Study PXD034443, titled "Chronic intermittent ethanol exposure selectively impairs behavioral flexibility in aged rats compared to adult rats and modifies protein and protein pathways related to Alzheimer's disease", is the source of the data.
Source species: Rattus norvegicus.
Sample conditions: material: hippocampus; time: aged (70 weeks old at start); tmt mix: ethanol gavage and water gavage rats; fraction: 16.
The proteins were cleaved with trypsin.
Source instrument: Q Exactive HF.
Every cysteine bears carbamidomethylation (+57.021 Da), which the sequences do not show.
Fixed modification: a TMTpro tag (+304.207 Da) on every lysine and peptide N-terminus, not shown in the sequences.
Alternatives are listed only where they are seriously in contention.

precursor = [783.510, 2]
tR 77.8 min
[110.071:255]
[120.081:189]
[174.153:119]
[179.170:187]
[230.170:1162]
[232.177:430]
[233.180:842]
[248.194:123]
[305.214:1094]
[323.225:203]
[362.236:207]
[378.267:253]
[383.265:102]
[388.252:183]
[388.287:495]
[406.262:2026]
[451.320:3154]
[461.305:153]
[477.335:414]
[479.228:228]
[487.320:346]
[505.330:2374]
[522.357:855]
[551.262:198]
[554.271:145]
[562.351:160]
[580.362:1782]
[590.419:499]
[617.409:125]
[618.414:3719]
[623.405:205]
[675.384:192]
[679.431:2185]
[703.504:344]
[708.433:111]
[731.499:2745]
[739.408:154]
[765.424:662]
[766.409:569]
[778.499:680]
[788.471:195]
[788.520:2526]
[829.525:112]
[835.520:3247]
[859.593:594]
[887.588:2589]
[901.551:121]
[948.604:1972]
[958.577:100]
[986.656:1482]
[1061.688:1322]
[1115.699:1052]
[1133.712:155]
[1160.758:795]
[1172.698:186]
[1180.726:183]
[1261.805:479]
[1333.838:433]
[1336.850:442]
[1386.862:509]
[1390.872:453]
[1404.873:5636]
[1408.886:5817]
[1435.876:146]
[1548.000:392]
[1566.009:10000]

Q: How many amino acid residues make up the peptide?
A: 9 residues.

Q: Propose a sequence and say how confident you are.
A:
  TVLLGVVEK (confidence 99%)

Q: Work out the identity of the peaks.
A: {"305.214": "tag ion", "378.267": "a1", "383.265": "internal-VLLG", "406.262": "b1", "451.320": "y1", "477.335": "a2", "487.320": "b2-18", "505.330": "b2", "562.351": "y2-18", "580.362": "y2", "590.419": "a3", "618.414": "b3", "679.431": "y3", "703.504": "a4", "731.499": "b4", "778.499": "y4", "788.520": "b5", "835.520": "y5", "859.593": "a6", "887.588": "b6", "948.604": "y6", "986.656": "b7", "1061.688": "y7", "1115.699": "b8", "1160.758": "y8", "1566.009": "precursor"}

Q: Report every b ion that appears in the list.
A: b1, b2, b3, b4, b5, b6, b7 and b8.